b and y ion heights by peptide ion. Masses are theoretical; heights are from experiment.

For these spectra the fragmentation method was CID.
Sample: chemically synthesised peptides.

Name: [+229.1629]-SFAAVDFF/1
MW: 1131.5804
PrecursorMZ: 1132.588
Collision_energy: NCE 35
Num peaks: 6
464.2707 10 b2+
535.3077 20 b3+
606.3448 34 b4+
705.4133 27 b5+
820.4402 100 b6+
967.5087 33 b7+

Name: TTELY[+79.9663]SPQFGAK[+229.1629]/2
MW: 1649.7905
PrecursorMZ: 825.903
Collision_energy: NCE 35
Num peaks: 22
332.1452 3 b3+
376.2757 36 y1+
438.7607 3 y6++
445.2293 7 b4+
447.3128 8 y2+
482.2767 2 y7++
504.3343 40 y3+
651.4027 34 y4+
660.3336 13 y9++
688.2590 35 b5+
724.8549 25 y10++
775.2910 28 b6+
779.4613 5 y5+
872.3438 2 b7+
876.5141 100 y6+
963.5461 96 y7+
1000.4023 13 b8+
1147.4707 17 b9+
1204.4922 5 b10+
1206.5758 34 y8+
1275.5293 19 b11+
1319.6598 7 y9+

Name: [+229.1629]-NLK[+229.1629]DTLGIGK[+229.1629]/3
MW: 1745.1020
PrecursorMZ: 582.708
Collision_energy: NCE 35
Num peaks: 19
344.2131 4 b1+
376.2757 4 y1+
407.7812 5 b3++
433.2972 18 y2+
457.2972 3 b2+
465.2946 100 b4++
515.8185 15 b5++
546.3813 6 y3+
572.3605 17 b6++
600.8713 24 b7++
603.4027 24 y4+
645.4133 5 y8++
657.4133 14 b8++
685.9240 4 b9++
701.9553 9 y9++
716.4868 8 y5+
817.5345 30 y6+
929.5820 2 b4+
932.5614 3 y7+

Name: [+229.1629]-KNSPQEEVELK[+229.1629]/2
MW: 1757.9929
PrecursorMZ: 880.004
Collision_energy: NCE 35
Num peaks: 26
376.2757 13 y1+
423.7603 3 y5++
457.2507 1 b6++
472.3081 2 b2+
488.2816 3 y6++
489.3598 5 y2+
521.7720 91 b7++
552.3109 6 y7++
559.3401 2 b3+
571.3062 1 b8++
618.4024 4 y3+
644.3533 1 y9++
656.3929 3 b4+
692.3695 4 b10++
701.3748 100 y10++
717.4708 2 y4+
784.4515 17 b5+
975.5560 2 y6+
1042.5366 7 b7+
1103.6146 9 y7+
1141.6051 1 b8+
1200.6674 1 y8+
1270.6477 3 b9+
1287.6993 1 y9+
1383.7317 5 b10+
1401.7423 4 y10+

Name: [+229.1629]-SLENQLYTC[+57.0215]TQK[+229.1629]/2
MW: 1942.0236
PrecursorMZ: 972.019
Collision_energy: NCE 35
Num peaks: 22
317.2022 12 b1+
376.2757 24 y1+
430.2863 17 b2+
504.3343 14 y2+
559.3289 45 b3+
605.3820 22 y3+
673.3718 28 b4+
765.4127 3 y4+
801.4304 76 b5+
866.4603 95 y5+
914.5145 79 b6+
1029.5237 100 y6+
1077.5778 62 b7+
1142.6077 55 y7+
1178.6255 23 b8+
1270.6663 25 y8+
1338.6561 10 b9+
1384.7092 54 y9+
1439.7039 9 b10+
1513.7518 21 y10+
1567.7623 17 b11+
1626.8358 13 y11+

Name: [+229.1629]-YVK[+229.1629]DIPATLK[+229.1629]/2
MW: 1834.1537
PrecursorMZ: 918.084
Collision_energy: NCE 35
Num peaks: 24
376.2757 27 y1+
393.2336 2 b1+
489.3598 13 y2+
492.3019 2 b2+
539.3391 1 b5++
587.8654 2 b6++
590.4075 9 y3+
623.3840 1 b7++
661.4446 3 y4+
672.4368 6 y8++
673.9078 3 b8++
721.9709 21 y9++
730.4499 3 b9++
758.4974 56 y5+
849.5599 10 b3+
871.5814 64 y6+
964.5868 100 b4+
986.6083 7 y7+
1077.6709 36 b5+
1245.7607 9 b7+
1343.8662 8 y8+
1346.8083 4 b8+
1442.9347 7 y9+
1459.8925 8 b9+

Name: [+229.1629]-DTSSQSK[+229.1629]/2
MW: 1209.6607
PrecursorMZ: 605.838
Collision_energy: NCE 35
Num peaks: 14
339.7028 2 y4++
345.1971 84 b1+
376.2757 53 y1+
383.2188 3 y5++
446.2448 31 b2+
463.3078 68 y2+
533.2769 42 b3+
591.3663 85 y3+
620.3089 13 b4+
678.3984 39 y4+
748.3675 39 b5+
765.4304 73 y5+
835.3995 39 b6+
866.4781 100 y6+

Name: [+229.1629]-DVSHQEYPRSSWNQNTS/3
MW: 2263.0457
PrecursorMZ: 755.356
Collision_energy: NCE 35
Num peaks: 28
321.1405 3 y3+
334.6819 3 b4++
345.1971 3 b1+
398.7112 15 b5++
444.2656 1 b2+
449.1991 4 y4+
463.2325 31 b6++
531.2976 7 b3+
544.7642 31 b7++
563.2420 3 y5+
588.7733 1 y10++
668.3565 16 b4+
670.3049 1 y11++
671.3411 9 b9++
714.8571 61 b10++
734.8262 5 y12++
758.3731 4 b11++
798.8555 4 y13++
836.3533 1 y7+
851.4128 23 b12++
908.4342 35 b13++
925.4577 4 b6+
972.4635 100 b14++
1029.4850 32 b15++
1088.5210 4 b7+
1176.5392 11 y10+
1339.6025 3 y11+
1468.6451 1 y12+

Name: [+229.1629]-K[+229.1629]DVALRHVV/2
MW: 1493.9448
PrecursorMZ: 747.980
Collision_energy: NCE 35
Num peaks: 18
354.2136 6 y3+
397.2558 1 y7++
436.7839 3 b4++
493.3260 5 b5++
510.3147 5 y4+
571.3765 46 b6++
587.4281 12 b1+
623.3987 8 y5+
639.9059 44 b7++
689.4402 63 b8++
694.4359 13 y6+
702.4550 100 b2+
793.5043 84 y7+
801.5234 5 b3+
872.5605 8 b4+
908.5312 13 y8+
985.6447 10 b5+
1141.7457 14 b6+

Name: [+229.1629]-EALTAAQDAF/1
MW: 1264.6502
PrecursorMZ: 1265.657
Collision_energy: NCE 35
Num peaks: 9
359.2128 3 b1+
430.2499 9 b2+
543.3340 17 b3+
644.3817 21 b4+
715.4188 31 b5+
786.4559 32 b6+
914.5145 29 b7+
1029.5414 100 b8+
1100.5785 52 b9+

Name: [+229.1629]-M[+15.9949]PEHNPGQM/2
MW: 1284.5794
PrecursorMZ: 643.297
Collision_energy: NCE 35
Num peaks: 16
278.1169 2 y2+
335.1384 2 y3+
370.6836 2 b4++
377.2056 5 b1+
427.7050 17 b5++
432.1911 63 y4+
476.2314 7 b6++
504.7422 15 b7++
546.2341 20 y5+
568.7714 100 b8++
603.3010 29 b3+
683.2930 5 y6+
740.3599 24 b4+
854.4028 95 b5+
909.3883 7 y8+
1008.4771 5 b7+

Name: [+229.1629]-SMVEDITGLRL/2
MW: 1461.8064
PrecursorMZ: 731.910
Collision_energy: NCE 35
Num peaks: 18
317.2022 3 b1+
448.2427 4 b2+
458.3085 6 y4+
547.3112 5 b3+
559.3562 7 y5+
573.8130 4 y10++
666.3632 58 b10++
672.4403 43 y6+
676.3537 100 b4+
787.4672 7 y7+
791.3807 49 b5+
904.4647 5 b6+
916.5098 6 y8+
1005.5124 8 b7+
1015.5782 4 y9+
1062.5339 5 b8+
1146.6188 4 y10+
1175.6179 3 b9+

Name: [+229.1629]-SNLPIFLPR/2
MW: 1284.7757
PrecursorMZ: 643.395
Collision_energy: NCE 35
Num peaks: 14
272.1717 16 y2+
317.2022 12 b1+
371.7342 1 y6++
385.2558 9 y3+
431.2452 40 b2+
532.3242 10 y4+
544.3292 72 b3+
742.4610 100 y6+
754.4661 54 b5+
855.5451 24 y7+
901.5345 67 b6+
969.5880 27 y8+
1014.6185 73 b7+
1111.6713 7 b8+